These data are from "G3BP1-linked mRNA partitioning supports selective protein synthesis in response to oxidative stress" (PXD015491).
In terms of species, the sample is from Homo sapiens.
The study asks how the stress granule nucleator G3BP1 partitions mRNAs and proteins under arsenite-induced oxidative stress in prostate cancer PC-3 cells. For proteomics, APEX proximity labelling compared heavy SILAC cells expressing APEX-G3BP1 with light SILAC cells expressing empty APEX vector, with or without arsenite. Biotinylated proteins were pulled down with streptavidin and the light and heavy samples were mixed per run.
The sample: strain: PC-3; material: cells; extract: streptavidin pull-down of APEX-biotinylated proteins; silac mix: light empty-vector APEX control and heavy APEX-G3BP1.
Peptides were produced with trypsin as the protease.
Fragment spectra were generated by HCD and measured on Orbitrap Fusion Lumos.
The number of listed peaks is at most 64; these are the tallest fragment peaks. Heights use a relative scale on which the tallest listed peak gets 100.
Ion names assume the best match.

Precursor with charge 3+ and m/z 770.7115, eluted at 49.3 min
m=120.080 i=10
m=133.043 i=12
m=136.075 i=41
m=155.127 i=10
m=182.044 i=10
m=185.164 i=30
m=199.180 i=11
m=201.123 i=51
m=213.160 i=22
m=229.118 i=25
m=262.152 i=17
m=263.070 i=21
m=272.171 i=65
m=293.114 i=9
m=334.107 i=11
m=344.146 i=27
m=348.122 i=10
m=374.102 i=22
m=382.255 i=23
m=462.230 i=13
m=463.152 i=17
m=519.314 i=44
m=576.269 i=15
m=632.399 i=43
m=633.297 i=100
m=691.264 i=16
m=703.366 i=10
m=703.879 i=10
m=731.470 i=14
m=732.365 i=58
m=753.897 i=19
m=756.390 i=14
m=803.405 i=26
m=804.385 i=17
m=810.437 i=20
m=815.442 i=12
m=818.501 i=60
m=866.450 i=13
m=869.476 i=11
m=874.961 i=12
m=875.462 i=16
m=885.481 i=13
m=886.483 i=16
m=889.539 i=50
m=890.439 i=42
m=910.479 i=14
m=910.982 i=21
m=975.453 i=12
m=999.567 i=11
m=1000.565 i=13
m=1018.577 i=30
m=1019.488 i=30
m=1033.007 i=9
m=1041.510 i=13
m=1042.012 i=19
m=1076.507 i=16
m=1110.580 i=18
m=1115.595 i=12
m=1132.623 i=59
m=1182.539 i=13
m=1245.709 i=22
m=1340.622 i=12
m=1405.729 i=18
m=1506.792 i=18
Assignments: 155.127 (y1), 382.255 (y3), 519.314 (y4), 632.399 (y5), 731.470 (y6), 818.501 (y7), 889.539 (y8), 1018.577 (y9), 1132.623 (y10), 1245.709 (y11), 1405.729 (y12), 703.366 (y12(2+)), 1506.792 (y13), 753.897 (y13(2+)), 810.437 (y14(2+)), 874.961 (y15(2+)), 910.479 (y16(2+)), 1041.510 (y18(2+)), 229.118 (b2), 344.146 (b3), 691.264 (b6), 1000.565 (y9-H2O), 1115.595 (y10-NH3), 866.450 (y15-NH3(2+)), 1033.007 (y18-NH3(2+)), 201.123 (a2), 185.164 (internal VL-CO), 213.160 (internal VL), 263.070 (internal DM[Oxidation]), 334.107 (internal DM[Oxidation]A), 348.122 (internal M[Oxidation]AE), 463.152 (internal EDM[Oxidation]A), 133.043 (imm C(cam)), 875.462 (y15(2+) isotope), 910.982 (y16(2+) isotope), 1042.012 (y18(2+) isotope)
Proposed peptide: VEDM[Oxidation]AELTC[Carbamidomethyl]LNEASVLHNLK[Label:13C(6)15N(2)]
P(correct): 99%
PTMs: oxidation on M4, carbamidomethylation on C9 and a heavy SILAC label on K20; Mass error: +0.2 ppm; Explained intensity: 56%; Bonds covered: 17 of 19; Order not fixed by the main ion series: V1-E2, N18-L19